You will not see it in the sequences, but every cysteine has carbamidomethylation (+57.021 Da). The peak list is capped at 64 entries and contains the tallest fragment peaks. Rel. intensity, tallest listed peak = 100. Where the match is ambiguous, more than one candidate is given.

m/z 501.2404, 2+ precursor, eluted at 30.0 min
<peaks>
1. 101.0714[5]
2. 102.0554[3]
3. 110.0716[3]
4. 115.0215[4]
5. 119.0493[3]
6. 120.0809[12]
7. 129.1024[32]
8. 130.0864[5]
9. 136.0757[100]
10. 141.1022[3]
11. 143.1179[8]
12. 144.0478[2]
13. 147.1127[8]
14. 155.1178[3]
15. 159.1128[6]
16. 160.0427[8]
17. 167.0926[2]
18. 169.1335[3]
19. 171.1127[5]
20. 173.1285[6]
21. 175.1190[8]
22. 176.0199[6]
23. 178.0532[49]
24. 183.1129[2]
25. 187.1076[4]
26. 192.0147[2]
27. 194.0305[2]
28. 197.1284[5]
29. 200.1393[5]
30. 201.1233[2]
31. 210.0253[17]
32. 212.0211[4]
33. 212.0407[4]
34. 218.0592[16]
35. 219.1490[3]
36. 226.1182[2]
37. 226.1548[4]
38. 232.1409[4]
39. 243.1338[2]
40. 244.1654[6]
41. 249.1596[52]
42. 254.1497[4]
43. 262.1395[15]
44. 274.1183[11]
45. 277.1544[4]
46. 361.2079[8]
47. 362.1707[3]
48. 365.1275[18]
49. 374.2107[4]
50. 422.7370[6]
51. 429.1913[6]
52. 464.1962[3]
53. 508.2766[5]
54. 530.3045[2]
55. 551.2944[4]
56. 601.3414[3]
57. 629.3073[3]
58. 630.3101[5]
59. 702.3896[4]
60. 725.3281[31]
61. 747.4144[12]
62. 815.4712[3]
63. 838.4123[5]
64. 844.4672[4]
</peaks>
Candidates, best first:
#1 YLGCFVDK: likely, 70%
#2 YIGCFVDK: unlikely, 30%
I/L variants: identical fragment masses.
Peaks accounted for, assuming the first: 120.0809 (imm. F); 129.1024 (y1-H2O); 130.0864 (y1-NH3); 136.0757 (imm. Y); 143.1179 (internal LG-CO); 147.1127 (y1); 171.1127 (internal LG); 218.0592 (internal GC); 249.1596 (a2); 262.1395 (y2); 277.1544 (b2); 361.2079 (y3); 362.1707 (internal FVD); 365.1275 (internal GCF); 464.1962 (internal GCFV); 508.2766 (y4); 725.3281 (y6); 838.4123 (y7)

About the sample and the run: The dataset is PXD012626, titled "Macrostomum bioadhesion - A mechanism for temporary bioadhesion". The sample was prepared from Macrostomum lignano. Conditions of this sample: strain: DV1; material: adhesive footprints. enzyme=trypsin. How were the spectra acquired? On Q Exactive, using HCD.